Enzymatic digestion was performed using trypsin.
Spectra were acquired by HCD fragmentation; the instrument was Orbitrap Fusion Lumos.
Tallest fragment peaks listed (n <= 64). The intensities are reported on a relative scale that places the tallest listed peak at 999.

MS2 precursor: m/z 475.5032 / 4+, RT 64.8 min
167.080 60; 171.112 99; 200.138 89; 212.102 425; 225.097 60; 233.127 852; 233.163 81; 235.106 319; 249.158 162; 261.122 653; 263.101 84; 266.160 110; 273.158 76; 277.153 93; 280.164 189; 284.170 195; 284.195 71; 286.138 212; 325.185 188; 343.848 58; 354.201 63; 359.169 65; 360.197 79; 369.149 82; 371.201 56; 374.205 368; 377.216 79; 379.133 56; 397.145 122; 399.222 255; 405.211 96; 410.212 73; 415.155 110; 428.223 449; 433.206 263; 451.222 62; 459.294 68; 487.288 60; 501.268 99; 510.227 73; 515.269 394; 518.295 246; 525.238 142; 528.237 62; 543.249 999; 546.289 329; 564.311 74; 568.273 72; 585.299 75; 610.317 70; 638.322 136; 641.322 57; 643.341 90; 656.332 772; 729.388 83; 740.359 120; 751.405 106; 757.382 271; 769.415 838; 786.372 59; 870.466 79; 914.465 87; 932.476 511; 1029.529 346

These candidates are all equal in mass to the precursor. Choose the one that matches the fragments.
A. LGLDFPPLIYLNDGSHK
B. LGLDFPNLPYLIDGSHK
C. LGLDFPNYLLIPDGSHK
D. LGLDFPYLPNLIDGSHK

The answer is B. The counts of b and y ions that match are 9 for A, 17 for B, 10 for C and 11 for D.

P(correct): 99%
Peak labels: 171.112: b2 | 212.102: int. PN | 225.097: int. SH | 233.127: int. PY-CO | 235.106: int. DF-CO | 249.158: int. YL-CO | 261.122: int. PY | 263.101: int. DF | 266.160: y2-H2O | 277.153: int. YL | 284.170: y2 | 284.195: b3 | 286.138: int. GLD | 325.185: int. PNL | 343.848: y9+++ | 359.169: int. FPN | 371.201: y3 | 374.205: int. LPY | 397.145: int. DGSH | 399.222: b4 | 410.212: y4-H2O | 428.223: y4 | 433.206: int. GLDF | 487.288: int. LPYL | 515.269: y9++ | 518.295: a5 | 525.238: y5-H2O | 543.249: y5 | 546.289: b5 | 585.299: int. PNLPY | 638.322: y6-H2O | 643.341: b6 | 656.332: y6 | 729.388: a7 | 740.359: b7-NH3 | 751.405: y7-H2O | 757.382: b7 | 769.415: y7 | 870.466: b8 | 914.465: y8-H2O | 932.476: y8 | 1029.529: y9